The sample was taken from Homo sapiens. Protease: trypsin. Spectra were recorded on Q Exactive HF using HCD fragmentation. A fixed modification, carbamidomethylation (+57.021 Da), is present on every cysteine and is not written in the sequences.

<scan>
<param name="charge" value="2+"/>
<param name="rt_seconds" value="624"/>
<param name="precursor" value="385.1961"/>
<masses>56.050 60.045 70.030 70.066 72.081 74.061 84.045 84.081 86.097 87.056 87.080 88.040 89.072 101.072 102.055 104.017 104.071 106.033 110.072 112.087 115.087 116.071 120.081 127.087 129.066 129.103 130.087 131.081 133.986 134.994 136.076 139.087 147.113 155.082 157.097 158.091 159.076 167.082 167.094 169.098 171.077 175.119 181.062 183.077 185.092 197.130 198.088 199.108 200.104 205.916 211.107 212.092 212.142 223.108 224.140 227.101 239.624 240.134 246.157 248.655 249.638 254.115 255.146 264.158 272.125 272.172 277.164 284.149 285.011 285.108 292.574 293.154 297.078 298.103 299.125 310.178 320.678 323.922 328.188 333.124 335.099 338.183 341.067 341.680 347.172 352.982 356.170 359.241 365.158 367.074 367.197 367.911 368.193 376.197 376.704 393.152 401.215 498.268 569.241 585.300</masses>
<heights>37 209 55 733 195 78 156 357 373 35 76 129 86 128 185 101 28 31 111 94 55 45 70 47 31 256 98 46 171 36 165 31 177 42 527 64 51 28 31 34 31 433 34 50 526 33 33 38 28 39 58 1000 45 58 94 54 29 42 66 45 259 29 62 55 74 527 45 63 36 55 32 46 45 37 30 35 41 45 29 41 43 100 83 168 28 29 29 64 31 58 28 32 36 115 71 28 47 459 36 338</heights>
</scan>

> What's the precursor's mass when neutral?
The expression (m/z − 1.00728) × 2 evaluates to 768.378 Da.

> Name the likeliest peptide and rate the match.
SPSPEPR
Reliability: 0.99

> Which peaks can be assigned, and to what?
175.119 y1 | 272.172 y2 | 401.215 y3 | 498.268 y4 | 249.638 y4++ | 585.300 y5 | 293.154 y5++ | 341.680 y6++ | 185.092 b2 | 272.125 b3 | 158.091 y1-NH3 | 255.146 y2-NH3 | 284.149 y5-H2O++ | 167.082 b2-H2O | 254.115 b3-H2O | 60.045 a1 | 157.097 a2 | 199.108 internal PE-CO | 227.101 internal PE | 70.066 Imm-P | 84.045 Imm-E-H2O | 102.055 Imm-E | 112.087 Imm-R-NH3

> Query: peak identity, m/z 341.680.
Peak at m/z 341.680, assigned y6++: the last 6 residues (PSPEPR), charge 2+.

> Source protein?
Tight junction protein 2 (TJP2, Q9UDY2), residues 294 to 300.